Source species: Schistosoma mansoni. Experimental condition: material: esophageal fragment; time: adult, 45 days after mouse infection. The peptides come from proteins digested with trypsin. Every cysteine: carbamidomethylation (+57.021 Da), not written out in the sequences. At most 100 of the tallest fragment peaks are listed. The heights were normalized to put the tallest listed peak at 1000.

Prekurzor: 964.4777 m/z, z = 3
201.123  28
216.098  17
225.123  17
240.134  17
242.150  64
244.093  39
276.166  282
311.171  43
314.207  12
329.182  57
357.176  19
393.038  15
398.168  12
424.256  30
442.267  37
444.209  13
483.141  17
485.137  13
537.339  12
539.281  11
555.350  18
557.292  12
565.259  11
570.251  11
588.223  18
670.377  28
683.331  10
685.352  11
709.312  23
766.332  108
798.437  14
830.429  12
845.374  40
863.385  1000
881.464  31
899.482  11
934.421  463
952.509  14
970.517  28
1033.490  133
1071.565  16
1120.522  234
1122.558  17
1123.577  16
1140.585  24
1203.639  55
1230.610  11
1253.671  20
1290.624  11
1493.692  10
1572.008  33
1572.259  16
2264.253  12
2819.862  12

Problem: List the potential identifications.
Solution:
1. IQSLLDQTATSIQDSGLSVAPGGSSSDTR	99%

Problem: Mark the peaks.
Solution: 276.166 y2 | 565.259 y5 | 709.312 y7 | 766.332 y8 | 863.385 y9 | 934.421 y10 | 1033.490 y11 | 1120.522 y12 | 1290.624 y14 | 242.150 b2 | 329.182 b3 | 442.267 b4 | 555.350 b5 | 670.377 b6 | 798.437 b7 | 899.482 b8 | 970.517 b9 | 1071.565 b10 | 845.374 y9-H2O | 225.123 b2-NH3 | 311.171 b3-H2O | 424.256 b4-H2O | 537.339 b5-H2O | 881.464 b8-H2O | 952.509 b9-H2O | 1140.585 b11-H2O | 1253.671 b12-H2O | 201.123 int(SL) | 216.098 int(QS) | 244.093 int(DQ) | 314.207 int(SLL) | 357.176 int(LDQ) | 444.209 int(SIQD)

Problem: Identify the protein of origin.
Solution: GRIP domain-containing protein (A0A3Q0KLK8), residues 81 to 109.